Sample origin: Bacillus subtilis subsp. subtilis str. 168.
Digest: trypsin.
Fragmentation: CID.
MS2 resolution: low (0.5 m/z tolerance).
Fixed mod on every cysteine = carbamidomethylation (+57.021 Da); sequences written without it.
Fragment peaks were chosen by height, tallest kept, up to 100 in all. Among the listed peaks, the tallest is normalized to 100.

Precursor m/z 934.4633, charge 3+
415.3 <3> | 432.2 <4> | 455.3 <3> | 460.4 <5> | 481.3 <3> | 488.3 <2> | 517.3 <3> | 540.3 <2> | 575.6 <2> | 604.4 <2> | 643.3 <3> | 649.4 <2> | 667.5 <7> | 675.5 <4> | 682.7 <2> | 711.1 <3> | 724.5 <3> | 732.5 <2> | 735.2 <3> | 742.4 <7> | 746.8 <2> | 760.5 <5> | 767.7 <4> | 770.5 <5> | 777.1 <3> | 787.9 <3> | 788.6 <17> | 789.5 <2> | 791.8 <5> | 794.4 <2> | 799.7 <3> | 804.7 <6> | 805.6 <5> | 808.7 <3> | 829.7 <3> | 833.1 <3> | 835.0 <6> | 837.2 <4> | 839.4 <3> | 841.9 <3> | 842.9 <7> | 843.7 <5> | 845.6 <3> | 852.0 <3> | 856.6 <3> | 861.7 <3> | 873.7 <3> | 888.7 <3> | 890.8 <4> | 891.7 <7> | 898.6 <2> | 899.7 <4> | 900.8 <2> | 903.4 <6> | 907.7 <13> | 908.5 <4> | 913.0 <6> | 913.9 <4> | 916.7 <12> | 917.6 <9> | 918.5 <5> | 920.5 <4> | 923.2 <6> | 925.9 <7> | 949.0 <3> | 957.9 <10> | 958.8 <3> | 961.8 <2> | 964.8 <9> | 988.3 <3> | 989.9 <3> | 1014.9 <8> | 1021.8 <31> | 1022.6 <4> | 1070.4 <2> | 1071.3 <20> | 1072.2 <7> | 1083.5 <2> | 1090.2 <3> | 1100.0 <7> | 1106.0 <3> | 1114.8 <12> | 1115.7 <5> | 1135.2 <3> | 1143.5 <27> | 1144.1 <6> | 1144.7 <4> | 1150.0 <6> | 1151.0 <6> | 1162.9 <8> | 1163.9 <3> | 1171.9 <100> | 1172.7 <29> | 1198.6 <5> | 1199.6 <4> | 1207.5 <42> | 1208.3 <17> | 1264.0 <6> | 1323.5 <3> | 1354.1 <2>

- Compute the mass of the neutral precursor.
  The expression (m/z − 1.00728) × 3 evaluates to 2800.368 Da.

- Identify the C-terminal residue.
  K, lysine.

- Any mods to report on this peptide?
  No, there is none to report.

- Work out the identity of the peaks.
  1171.9 y21++, 1207.5 y22++, 1021.8 y17++, 1143.5 y20++, 1071.3 y18++, 907.7 y15++, 1114.8 y19++, 964.8 y16++, 460.4 b5, 760.5 b9, 770.5 y6, 517.3 b6

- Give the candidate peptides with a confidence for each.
  GAFLAGGSVNNPETSSYHLEIFSLYK (almost certain)